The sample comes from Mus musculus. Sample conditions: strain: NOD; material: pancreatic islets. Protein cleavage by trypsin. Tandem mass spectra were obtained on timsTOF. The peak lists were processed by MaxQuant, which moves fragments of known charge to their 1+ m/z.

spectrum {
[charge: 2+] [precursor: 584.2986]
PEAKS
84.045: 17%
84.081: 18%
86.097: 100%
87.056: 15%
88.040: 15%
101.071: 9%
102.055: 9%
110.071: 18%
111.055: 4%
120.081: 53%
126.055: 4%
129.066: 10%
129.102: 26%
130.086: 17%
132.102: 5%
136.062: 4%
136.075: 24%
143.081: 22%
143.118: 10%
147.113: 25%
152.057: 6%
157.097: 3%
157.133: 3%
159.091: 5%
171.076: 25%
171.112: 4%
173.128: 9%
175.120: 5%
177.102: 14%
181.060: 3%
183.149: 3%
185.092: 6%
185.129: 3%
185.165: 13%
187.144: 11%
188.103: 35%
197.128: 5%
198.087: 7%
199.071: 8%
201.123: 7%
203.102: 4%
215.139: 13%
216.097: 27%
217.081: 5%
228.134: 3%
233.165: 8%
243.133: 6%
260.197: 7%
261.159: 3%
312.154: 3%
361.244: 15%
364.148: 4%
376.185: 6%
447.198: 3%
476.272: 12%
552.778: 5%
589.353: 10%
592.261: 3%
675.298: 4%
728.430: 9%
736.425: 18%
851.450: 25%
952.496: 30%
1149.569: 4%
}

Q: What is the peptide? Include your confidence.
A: NTTDFLDTIK
Confidence in the match: 0.99

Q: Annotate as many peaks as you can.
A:
- imm. K-NH3, 84.081
- imm. L/I, 86.097
- a1, 87.056
- imm. D, 88.040
- imm. F, 120.081
- y1-H2O, 129.102
- y1-NH3, 130.086
- y1, 147.113
- int. TT-H2O, 185.092
- int. TI-CO, 187.144
- a2, 188.103
- int. TI-H2O, 197.128
- b2-H2O, 198.087
- b2-NH3, 199.071
- int. TT, 203.102
- int. TI, 215.139
- b2, 216.097
- int. TD, 217.081
- int. FL-CO, 233.165
- y2, 260.197
- int. FL, 261.159
- y3, 361.244
- int. TDF, 364.148
- int. DFL, 376.185
- y4, 476.272
- y5, 589.353
- b6-NH3, 675.298
- y6, 736.425
- y7, 851.450
- y8, 952.496